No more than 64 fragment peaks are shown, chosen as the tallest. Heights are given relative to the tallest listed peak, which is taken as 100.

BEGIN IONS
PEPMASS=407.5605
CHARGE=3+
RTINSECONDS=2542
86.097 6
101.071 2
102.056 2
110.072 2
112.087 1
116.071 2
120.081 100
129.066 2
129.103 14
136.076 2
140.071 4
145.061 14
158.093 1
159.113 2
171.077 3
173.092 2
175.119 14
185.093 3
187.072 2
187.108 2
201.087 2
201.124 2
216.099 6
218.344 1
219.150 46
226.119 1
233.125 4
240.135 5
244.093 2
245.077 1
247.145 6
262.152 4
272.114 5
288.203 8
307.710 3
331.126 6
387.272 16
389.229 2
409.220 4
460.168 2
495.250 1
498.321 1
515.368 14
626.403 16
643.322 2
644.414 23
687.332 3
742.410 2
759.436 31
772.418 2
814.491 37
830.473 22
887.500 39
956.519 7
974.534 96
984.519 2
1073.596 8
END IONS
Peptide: FVSGADEKVLR (confidence 0.99)
Chemical formula: C54H89N15O17
Monoisotopic mass: 1219.6561 Da
Precursor error: +2.9 ppm
Share of listed intensity explained: 81%
Backbone bonds with an ion: 10 of 10
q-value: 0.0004
Protein: Elongator complex protein 2 (ELP2, Q6IA86)
Protein positions: 452-462
Stretches of unproven order: none
Peak identities: y1 175.119, y2 288.203, y3 387.272, y4 515.368, y5 644.414, y6 759.436, y7 830.473, y8 887.500, y9 974.534, y10 1073.596, b2 247.145, y1-NH3 158.093, y5-H2O 626.403, y6-NH3 742.410, y9-H2O 956.519, a2 219.150, int. GA-CO 101.071, int. GA 129.066, int. SG 145.061, int. VS-CO 159.113, int. AD 187.072, int. VS 187.108, int. SGA 216.099, int. GAD 244.093, int. DE 245.077, int. SGAD 331.126, imm(L/I) 86.097, imm(E) 102.056, imm(R-NH3) 112.087, imm(F) 120.081

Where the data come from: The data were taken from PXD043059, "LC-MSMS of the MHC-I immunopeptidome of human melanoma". The sample was prepared from Homo sapiens. Conditions of this sample: extract: MHC class I immunoprecipitated peptides. Proteolytic digestion was not part of the sample preparation. Acquisition instrument: orbitrap.